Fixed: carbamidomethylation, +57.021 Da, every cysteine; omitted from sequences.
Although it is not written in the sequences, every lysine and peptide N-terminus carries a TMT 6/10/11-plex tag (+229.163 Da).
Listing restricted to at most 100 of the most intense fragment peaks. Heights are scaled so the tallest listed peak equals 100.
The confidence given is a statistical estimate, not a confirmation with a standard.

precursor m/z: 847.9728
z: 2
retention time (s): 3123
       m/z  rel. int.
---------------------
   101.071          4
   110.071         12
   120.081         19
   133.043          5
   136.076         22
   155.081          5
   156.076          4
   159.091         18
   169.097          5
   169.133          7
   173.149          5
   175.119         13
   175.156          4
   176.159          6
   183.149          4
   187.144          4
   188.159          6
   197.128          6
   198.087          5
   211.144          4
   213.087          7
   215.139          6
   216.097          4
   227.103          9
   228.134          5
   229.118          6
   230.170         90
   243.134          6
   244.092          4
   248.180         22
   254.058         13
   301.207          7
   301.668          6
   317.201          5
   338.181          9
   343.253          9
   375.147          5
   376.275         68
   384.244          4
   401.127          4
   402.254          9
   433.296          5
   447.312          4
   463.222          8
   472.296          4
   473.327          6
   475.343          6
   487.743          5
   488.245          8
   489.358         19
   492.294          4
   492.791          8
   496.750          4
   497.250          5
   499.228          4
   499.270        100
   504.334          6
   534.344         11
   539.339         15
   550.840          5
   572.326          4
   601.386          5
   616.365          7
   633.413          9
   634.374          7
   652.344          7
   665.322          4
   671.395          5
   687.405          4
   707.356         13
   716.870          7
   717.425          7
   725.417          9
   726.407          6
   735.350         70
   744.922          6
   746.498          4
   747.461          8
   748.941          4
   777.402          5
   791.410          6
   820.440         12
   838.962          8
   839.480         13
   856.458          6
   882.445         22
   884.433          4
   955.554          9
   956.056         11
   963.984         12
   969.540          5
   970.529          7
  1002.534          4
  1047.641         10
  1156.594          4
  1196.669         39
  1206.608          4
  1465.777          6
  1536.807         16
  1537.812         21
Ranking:
  PGDGGLLMWYK 0.99
Share of listed intensity explained: 38%
Backbone bonds with an ion: 7 of 10
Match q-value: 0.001
Protein's organism: Oceanidesulfovibrio marinus
Residues whose order the peaks leave open: P1-G2, G4-L6
Explained peaks: y1 +K 376.275; y2 +Y 539.339; y3 +W 725.417; y4 +M 856.458; y5 +L 969.540; y8 +GGL 1196.669; b2 +PG 384.244; b3 +D 499.270; b7 839.480; b8 +M 970.529; b9 +W 1156.594; p-H2O++ 838.962; internal GGL 228.134; Imm-Y 136.076; Imm-W 159.091; tag ion 230.170

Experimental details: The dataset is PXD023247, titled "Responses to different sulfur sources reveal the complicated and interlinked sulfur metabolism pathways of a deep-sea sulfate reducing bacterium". This one is from Oceanidesulfovibrio marinus. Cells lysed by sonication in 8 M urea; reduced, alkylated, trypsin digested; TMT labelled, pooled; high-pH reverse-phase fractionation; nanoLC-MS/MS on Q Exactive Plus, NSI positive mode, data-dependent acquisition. Conditions of this sample: run type: fraction series; strain: CS1; material: cells. The peptides come from proteins digested with trypsin. Fragmentation: HCD; instrument: Q Exactive Plus.